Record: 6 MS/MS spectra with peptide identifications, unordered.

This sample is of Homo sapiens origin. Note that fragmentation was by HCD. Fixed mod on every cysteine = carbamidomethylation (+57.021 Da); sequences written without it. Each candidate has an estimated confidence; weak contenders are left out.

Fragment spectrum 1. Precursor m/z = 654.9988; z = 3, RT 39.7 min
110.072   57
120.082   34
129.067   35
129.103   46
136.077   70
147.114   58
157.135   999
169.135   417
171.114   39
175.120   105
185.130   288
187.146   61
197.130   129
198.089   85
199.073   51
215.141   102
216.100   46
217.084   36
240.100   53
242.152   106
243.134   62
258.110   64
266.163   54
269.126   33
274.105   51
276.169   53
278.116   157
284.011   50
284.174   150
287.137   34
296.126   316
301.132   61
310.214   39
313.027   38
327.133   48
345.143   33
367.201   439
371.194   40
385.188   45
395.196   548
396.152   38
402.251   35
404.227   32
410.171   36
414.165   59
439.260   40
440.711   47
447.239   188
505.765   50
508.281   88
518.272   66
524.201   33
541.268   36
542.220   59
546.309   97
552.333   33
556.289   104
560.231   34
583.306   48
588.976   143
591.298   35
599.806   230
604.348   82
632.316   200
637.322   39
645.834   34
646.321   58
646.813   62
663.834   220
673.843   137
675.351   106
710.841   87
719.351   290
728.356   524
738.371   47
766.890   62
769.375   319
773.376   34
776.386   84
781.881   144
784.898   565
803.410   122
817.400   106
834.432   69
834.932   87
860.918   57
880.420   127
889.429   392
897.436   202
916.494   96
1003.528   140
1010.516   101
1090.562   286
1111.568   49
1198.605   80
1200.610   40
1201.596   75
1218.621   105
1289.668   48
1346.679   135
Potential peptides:
1) [Gln->pyro-Glu]-QSPVLEQSTLQHNNQTR (99%)
Calculated monoisotopic mass: 1961.9555 Da | Explained intensity: 46% | Backbone bonds with an ion: 15 of 16 | Precursor neutral mass: 1961.975 Da
Peak identities: imm(H) 110.072 | y(1) 175.120 | b(2) 199.073 | y(2) 276.169 | b(3)-H2O 278.116 | b(3) 296.126 | internal-PVL 310.214 | internal-EQS-H2O 327.133 | internal-EQS 345.143 | a(4) 367.201 | internal-LEQ 371.194 | y(6)++ 385.188 | b(4) 395.196 | y(3) 404.227 | internal-PVLE 439.260 | y(7)-NH3++ 440.711 | y(8)++ 505.765 | b(5) 508.281 | y(4) 518.272 | y(9)++ 556.289 | y(15)+++ 588.976 | y(10)++ 599.806 | y(5) 632.316 | b(6) 637.322 | y(11)++ 663.834 | y(12)-H2O++ 719.351 | y(12)++ 728.356 | y(6) 769.375 | y(13)-NH3++ 776.386 | y(13)++ 784.898 | y(14)++ 834.432 | y(14)++ M+1 834.932 | y(7) 897.436 | y(8) 1010.516 | y(9) 1111.568 | y(10) 1198.605

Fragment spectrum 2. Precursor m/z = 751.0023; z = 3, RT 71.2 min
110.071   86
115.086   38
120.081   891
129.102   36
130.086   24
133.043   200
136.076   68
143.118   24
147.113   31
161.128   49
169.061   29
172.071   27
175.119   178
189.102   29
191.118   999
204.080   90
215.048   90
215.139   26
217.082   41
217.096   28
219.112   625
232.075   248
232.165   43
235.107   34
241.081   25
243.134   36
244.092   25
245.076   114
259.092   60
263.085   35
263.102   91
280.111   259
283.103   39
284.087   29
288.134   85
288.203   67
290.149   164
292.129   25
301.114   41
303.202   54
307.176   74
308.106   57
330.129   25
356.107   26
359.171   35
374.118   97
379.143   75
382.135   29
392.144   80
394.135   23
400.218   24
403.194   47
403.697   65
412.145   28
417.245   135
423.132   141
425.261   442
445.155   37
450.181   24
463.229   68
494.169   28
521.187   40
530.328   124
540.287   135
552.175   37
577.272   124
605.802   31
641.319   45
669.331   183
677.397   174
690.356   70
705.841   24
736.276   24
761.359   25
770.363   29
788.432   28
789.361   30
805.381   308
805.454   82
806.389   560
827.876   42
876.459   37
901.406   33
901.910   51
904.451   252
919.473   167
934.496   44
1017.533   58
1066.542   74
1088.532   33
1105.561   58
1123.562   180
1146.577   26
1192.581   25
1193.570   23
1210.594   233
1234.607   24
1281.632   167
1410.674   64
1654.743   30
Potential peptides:
1) AFACFDEEASGFIHEDHLR (99%)
Calculated monoisotopic mass: 2249.9800 Da | Explained intensity: 74% | Backbone bonds with an ion: 17 of 18 | Precursor neutral mass: 2249.985 Da
Peak identities: imm(H) 110.071 | imm(F) 120.081 | imm(C(cam)) 133.043 | y(1) 175.119 | a(2) 191.118 | internal-AC-CO 204.080 | internal-DE-CO 217.082 | b(2) 219.112 | internal-AC 232.075 | internal-FD-CO 235.107 | internal-EE-H2O 241.081 | internal-DE 245.076 | internal-EE 259.092 | internal-FD 263.102 | internal-CF-CO 280.111 | y(2) 288.203 | b(3) 290.149 | internal-SGF 292.129 | internal-CF 308.106 | internal-EEA 330.129 | internal-DEE-H2O 356.107 | internal-DEE 374.118 | internal-FAC 379.143 | internal-HED 382.135 | internal-FDE 392.144 | y(6)++ 403.697 | internal-CFD 423.132 | y(3) 425.261 | internal-DEEA 445.155 | b(4) 450.181 | internal-ACFD 494.169 | internal-FDEE 521.187 | y(4) 540.287 | internal-CFDE 552.175 | y(10)++ 605.802 | y(11)++ 641.319 | y(5) 669.331 | y(12)++ 705.841 | y(13)-H2O++ 761.359 | y(13)++ 770.363 | y(6)-NH3 789.361 | y(6) 806.389 | y(14)++ 827.876 | y(15)++ 901.406 | y(15)++ M+1 901.910 | y(7) 919.473 | y(8) 1066.542 | y(9)-H2O 1105.561 | y(9) 1123.562 | y(10)-H2O 1192.581 | y(10)-NH3 1193.570 | y(10) 1210.594 | y(11) 1281.632 | y(12) 1410.674 | y(14) 1654.743

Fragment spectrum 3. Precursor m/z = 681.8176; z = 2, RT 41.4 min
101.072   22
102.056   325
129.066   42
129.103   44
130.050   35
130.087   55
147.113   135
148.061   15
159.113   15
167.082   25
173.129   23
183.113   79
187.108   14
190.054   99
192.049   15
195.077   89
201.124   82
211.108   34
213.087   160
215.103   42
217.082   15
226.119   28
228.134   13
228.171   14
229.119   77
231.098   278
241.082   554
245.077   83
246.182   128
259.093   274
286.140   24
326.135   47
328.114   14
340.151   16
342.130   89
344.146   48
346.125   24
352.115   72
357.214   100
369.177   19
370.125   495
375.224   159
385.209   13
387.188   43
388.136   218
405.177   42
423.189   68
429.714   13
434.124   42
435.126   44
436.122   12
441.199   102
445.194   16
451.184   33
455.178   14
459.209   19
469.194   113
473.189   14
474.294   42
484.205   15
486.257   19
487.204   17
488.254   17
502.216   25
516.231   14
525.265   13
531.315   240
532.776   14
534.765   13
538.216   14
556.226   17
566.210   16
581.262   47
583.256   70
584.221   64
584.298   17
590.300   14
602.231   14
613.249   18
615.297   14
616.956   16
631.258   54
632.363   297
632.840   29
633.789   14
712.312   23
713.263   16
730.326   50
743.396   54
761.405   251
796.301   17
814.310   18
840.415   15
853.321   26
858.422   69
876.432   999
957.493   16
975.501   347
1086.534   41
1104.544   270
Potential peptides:
1) EEEVDETGVEVK (99%)
Calculated monoisotopic mass: 1361.6198 Da | Explained intensity: 78% | Backbone bonds with an ion: 10 of 11 | Precursor neutral mass: 1361.621 Da
Peak identities: a(1) 102.056 | y(1)-H2O 129.103 | y(1)-NH3 130.087 | y(1) 147.113 | internal-VD-CO 187.108 | internal-EV-CO 201.124 | internal-EV-H2O 211.108 | internal-VD 215.103 | internal-DE-CO 217.082 | y(2)-H2O 228.171 | internal-EV 229.119 | a(2) 231.098 | b(2)-H2O 241.082 | internal-DE 245.077 | y(2) 246.182 | b(2) 259.093 | internal-GVE 286.140 | internal-EVD-H2O 326.135 | internal-DET-H2O 328.114 | internal-EVD 344.146 | internal-DET 346.125 | y(3)-H2O 357.214 | b(3)-H2O 370.125 | y(3) 375.224 | internal-GVEV 385.209 | internal-ETGV 387.188 | b(3) 388.136 | y(8)-H2O++ 429.714 | internal-VDET 445.194 | a(4) 459.209 | b(4)-H2O 469.194 | internal-EEVD 473.189 | y(4) 474.294 | b(4) 487.204 | y(9)++ 488.254 | y(5) 531.315 | b(5)-H2O 584.221 | b(5) 602.231 | y(6) 632.363 | b(6)-H2O 713.263 | y(7)-H2O 743.396 | y(7) 761.405 | b(7)-H2O 814.310 | y(8)-H2O 858.422 | y(8) 876.432 | y(9)-H2O 957.493 | y(9) 975.501 | y(10)-H2O 1086.534 | y(10) 1104.544

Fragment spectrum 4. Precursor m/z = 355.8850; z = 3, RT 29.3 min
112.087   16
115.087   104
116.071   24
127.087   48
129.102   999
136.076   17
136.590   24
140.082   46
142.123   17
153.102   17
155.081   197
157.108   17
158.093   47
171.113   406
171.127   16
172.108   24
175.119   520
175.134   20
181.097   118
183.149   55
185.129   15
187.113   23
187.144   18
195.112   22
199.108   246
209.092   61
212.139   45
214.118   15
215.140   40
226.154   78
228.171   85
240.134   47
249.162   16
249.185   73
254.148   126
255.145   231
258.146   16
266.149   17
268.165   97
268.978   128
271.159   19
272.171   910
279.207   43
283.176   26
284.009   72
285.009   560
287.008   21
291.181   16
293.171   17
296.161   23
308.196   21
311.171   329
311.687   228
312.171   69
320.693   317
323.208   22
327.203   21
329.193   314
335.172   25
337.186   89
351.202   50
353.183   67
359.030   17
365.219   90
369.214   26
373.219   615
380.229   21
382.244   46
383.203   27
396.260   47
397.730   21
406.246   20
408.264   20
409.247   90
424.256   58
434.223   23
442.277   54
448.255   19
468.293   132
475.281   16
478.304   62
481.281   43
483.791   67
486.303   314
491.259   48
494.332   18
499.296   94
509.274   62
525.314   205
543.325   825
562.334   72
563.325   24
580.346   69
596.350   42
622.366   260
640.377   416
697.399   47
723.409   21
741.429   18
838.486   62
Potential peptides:
1) VKPTPGLTPR (99%)
Calculated monoisotopic mass: 1064.6342 Da | Explained intensity: 62% | Backbone bonds with an ion: 9 of 9 | Precursor neutral mass: 1064.633 Da
Peak identities: imm(R-NH3) 112.087 | internal-PG-CO 127.087 | y(2)++ 136.590 | internal-PG 155.081 | y(1)-H2O 157.108 | y(1)-NH3 158.093 | internal-GL 171.113 | y(1) 175.119 | internal-PT-H2O 181.097 | y(3)++ 187.113 | internal-LT-CO 187.144 | internal-PT 199.108 | internal-LT 215.140 | internal-KP 226.154 | b(2) 228.171 | y(2)-NH3 255.145 | internal-PGL 268.165 | y(2) 272.171 | internal-PTP 296.161 | b(3)-NH3 308.196 | y(6)-H2O++ 311.687 | y(6)++ 320.693 | internal-KPT 327.203 | internal-PTPG 353.183 | internal-TPGL 369.214 | y(3) 373.219 | b(4)-H2O 408.264 | b(4)-NH3 409.247 | internal-KPTP 424.256 | y(4)-H2O 468.293 | y(9)-NH3++ 475.281 | y(9)++ 483.791 | y(4) 486.303 | y(5)-H2O 525.314 | y(5) 543.325 | b(6)-H2O 562.334 | b(6) 580.346 | y(6)-H2O 622.366 | y(6) 640.377 | y(7)-H2O 723.409 | y(7) 741.429 | y(8) 838.486

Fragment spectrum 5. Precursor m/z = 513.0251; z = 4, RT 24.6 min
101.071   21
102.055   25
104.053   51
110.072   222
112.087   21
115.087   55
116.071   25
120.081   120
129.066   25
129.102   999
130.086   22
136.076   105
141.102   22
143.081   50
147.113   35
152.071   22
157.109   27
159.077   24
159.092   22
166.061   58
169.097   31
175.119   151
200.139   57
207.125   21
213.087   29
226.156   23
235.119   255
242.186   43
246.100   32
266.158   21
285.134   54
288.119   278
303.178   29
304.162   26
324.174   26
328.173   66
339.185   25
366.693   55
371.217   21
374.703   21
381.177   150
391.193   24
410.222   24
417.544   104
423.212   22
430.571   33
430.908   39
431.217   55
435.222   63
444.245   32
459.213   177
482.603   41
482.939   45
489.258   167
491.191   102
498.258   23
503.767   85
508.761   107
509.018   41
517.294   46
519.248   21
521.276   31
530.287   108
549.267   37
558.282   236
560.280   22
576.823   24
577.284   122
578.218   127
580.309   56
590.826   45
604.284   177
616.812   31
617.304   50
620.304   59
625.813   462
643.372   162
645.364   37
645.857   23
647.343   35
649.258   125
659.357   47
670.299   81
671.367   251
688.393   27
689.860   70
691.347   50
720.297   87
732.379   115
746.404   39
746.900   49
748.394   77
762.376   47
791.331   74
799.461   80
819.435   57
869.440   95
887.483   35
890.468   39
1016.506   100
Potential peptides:
1) RNGMVLKPHFHKDWQR (99%)
Calculated monoisotopic mass: 2048.0639 Da | Explained intensity: 54% | Backbone bonds with an ion: 13 of 15 | Precursor neutral mass: 2048.071 Da
Peak identities: imm(Q) 101.071 | imm(M) 104.053 | imm(H) 110.072 | imm(R-NH3) 112.087 | imm(F) 120.081 | y(1)-H2O 157.109 | imm(W) 159.092 | y(1) 175.119 | internal-PH-CO 207.125 | internal-KP 226.156 | internal-PH 235.119 | internal-LK 242.186 | internal-HF 285.134 | y(2) 303.178 | b(3) 328.173 | y(5)++ 366.693 | y(9)+++ 417.544 | a(4) 431.217 | y(6)++ 435.222 | b(4) 459.213 | b(12)+++ 482.603 | b(12)+++ M+1 482.939 | y(3) 489.258 | y(7)++ 508.761 | b(9)++ 517.294 | internal-PHFH 519.248 | a(5) 530.287 | b(5) 558.282 | y(8)++ 577.284 | b(10)++ 590.826 | y(4) 604.284 | y(9)-H2O++ 616.812 | y(9)-NH3++ 617.304 | y(9)++ 625.813 | a(6) 643.372 | internal-PHFHK 647.343 | b(11)++ 659.357 | b(6) 671.367 | y(10)++ 689.860 | y(5) 732.379 | y(11)++ 746.404 | y(11)++ M+1 746.900 | b(7) 799.461 | y(6) 869.440 | y(7) 1016.506

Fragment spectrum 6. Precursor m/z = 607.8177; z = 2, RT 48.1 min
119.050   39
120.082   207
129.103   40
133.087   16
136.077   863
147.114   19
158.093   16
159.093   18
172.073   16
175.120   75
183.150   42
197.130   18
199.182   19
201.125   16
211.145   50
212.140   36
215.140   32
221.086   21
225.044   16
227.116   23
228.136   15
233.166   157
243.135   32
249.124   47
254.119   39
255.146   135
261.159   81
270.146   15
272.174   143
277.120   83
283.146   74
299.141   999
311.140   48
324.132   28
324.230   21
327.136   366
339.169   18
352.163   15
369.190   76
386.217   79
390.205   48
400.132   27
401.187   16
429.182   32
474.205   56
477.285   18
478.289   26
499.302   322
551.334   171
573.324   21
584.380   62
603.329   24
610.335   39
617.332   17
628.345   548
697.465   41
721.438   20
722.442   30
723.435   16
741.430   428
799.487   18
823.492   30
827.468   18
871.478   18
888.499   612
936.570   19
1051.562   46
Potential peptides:
1) [Acetyl]-FHFLELNPR (90%)
Calculated monoisotopic mass: 1213.6244 Da | Explained intensity: 45% | Backbone bonds with an ion: 7 of 8 | Precursor neutral mass: 1213.621 Da
Peak identities: imm(F) 120.082 | y(1)-NH3 158.093 | y(1) 175.120 | internal-LE-CO 215.140 | internal-LN 228.136 | internal-FL-CO 233.166 | internal-LE 243.135 | y(2)-NH3 255.146 | internal-FL 261.159 | y(2) 272.174 | y(3)-NH3 369.190 | y(3) 386.217 | internal-FLE 390.205 | y(4) 499.302 | y(5)-H2O 610.335 | y(5) 628.345 | y(6) 741.430 | y(7)-NH3 871.478 | y(7) 888.499